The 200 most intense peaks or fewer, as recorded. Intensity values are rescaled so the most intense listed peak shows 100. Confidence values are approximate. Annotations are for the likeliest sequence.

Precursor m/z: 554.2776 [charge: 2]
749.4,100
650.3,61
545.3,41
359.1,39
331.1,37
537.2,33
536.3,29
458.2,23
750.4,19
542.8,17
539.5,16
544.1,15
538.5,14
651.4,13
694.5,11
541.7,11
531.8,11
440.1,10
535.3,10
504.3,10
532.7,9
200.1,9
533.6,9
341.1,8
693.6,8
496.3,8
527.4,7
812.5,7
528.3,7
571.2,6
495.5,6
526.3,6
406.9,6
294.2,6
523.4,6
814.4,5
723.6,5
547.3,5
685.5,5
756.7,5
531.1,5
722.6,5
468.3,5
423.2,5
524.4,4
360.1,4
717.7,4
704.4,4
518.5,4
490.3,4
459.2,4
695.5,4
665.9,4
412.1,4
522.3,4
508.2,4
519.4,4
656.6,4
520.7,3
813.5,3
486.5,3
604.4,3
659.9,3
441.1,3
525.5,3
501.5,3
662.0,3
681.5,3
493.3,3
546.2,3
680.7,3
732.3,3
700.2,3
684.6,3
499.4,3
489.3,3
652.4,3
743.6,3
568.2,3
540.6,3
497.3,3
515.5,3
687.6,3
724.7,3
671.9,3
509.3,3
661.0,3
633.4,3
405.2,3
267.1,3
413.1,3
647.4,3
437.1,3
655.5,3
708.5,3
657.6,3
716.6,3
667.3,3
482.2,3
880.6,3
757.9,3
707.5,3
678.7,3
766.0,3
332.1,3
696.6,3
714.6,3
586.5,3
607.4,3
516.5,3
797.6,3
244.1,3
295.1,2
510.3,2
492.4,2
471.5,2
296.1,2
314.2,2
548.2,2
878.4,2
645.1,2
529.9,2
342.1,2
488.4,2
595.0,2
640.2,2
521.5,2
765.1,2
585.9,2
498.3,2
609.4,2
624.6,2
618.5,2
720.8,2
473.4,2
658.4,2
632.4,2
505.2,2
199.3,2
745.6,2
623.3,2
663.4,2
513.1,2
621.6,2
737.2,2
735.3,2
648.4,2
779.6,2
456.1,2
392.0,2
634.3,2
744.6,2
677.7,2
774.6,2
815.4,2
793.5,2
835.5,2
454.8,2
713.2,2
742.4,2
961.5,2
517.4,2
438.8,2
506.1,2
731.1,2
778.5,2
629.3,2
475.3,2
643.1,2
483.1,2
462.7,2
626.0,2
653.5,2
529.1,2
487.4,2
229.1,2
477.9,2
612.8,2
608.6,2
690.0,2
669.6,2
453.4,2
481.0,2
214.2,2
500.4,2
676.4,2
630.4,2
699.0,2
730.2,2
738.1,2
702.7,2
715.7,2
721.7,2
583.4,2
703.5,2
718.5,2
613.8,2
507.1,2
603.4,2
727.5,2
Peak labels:
294.2,y2
423.2,y3
537.2,y4
650.3,y5
749.4,y6
359.1,b2
458.2,b3
814.4,b6
341.1,b2-18
440.1,b3-18
667.3,b5-18
331.1,a2
545.3,parent-18^2+
360.1,b2 13C
441.1,b3-18 13C
459.2,b3 13C
651.4,y5 13C
750.4,y6 13C
815.4,b6 13C
Suggested sequence: (cam)-DWVLNEFK (confidence 50%); else D(cam)WVLNEFK (confidence 20%)
Positional isomers that this scan does not fully resolve.
Measured neutral mass: 1106.541 Da

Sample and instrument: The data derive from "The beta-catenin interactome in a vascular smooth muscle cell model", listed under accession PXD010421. Species sampled: Rattus norvegicus. Recorded for this sample: strain: A10 (ATCC CRL-1476); material: aortic vascular smooth muscle cells; medium: high glucose DMEM with 10% fetal bovine serum; treatment: rabbit serum control pull-down; extract: immunoprecipitate eluate. Peptides were generated by digestion with trypsin. The peptide ions were fragmented by CID; the mass spectrometer was LTQ Orbitrap Elite. Expect fragment mass errors of up to 0.5 m/z.